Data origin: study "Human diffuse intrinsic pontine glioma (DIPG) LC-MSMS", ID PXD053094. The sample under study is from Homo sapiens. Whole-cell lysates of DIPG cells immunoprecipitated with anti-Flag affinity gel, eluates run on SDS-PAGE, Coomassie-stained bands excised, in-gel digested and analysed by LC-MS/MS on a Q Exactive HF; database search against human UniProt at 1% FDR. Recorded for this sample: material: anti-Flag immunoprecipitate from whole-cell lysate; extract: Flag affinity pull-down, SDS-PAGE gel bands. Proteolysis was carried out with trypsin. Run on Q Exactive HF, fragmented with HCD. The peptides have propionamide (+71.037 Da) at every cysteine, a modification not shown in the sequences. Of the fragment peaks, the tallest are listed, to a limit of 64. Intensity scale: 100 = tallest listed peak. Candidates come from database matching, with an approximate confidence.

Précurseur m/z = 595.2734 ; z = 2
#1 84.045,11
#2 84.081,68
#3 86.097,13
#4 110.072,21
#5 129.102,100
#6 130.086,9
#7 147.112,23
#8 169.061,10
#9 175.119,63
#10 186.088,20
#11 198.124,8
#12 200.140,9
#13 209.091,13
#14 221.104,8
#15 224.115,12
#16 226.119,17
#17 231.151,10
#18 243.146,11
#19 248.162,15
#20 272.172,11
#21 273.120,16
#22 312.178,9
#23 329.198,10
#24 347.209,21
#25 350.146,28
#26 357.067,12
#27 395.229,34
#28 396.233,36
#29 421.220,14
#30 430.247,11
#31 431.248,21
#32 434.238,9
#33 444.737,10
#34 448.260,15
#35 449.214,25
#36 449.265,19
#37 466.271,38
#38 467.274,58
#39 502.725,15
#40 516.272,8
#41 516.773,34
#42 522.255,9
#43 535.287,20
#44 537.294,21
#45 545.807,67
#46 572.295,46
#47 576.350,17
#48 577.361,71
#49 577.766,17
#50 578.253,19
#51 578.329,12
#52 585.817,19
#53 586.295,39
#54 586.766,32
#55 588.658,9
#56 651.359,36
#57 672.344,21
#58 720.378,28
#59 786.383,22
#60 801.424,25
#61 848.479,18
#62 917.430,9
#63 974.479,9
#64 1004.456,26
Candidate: GQSMNHTSATR, high, 99%
Mass error: +1.4 ppm
Cleavages seen: 8 of 10
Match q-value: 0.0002
Precursor neutral mass: 1188.532 Da
Fragment annotation: 175.119 [y1]; 347.209 [y3]; 434.238 [y4]; 535.287 [y5]; 672.344 [y6]; 786.383 [y7]; 917.430 [y8]; 1004.456 [y9]; 502.725 [y9^2]; 186.088 [b2]; 273.120 [b3]; 329.198 [y3-H2O]; 169.061 [b2-NH3]; 586.766 [p-NH3^2]; 84.045 [immonium Q-NH3]; 110.072 [immonium H]